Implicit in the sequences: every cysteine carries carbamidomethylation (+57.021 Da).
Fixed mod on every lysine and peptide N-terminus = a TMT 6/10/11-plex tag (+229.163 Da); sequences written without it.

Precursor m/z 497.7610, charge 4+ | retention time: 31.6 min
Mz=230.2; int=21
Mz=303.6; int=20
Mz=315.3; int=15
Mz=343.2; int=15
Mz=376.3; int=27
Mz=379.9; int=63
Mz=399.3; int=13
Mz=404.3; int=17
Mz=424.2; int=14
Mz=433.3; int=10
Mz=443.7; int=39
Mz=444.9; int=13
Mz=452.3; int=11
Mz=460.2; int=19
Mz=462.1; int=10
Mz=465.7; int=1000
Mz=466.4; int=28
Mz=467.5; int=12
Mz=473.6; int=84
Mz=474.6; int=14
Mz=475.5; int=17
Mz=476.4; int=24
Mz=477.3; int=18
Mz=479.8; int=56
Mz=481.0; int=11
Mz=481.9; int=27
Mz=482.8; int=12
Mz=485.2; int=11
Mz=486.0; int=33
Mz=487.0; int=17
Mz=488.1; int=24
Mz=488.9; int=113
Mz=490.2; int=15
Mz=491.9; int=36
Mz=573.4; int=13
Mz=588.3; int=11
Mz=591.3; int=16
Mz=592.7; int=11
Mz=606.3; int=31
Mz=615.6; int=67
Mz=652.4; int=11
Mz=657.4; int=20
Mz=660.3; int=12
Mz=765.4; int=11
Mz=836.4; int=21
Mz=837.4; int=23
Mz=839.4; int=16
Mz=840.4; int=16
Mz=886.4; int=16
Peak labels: y_8 2+ (465.7)
Top candidate: ELGVGQMDWGNNLGLR (0.30)
Measured neutral mass: 1987.015 Da

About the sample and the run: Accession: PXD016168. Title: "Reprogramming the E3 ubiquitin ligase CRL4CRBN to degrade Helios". Sample: Homo sapiens. The sample: run type: fraction series; strain: Jurkat; material: cells; health: T-cell acute lymphoblastic leukemia cell line; time: 4 hours; tmt channels: vehicle (DMSO) x3, ALV1 1 µM, ALV2 1 µM; fraction: 5. Protein cleavage by trypsin. Which instrument and fragmentation? Orbitrap Fusion Lumos and CID. MS2 resolution: low (0.5 m/z tolerance).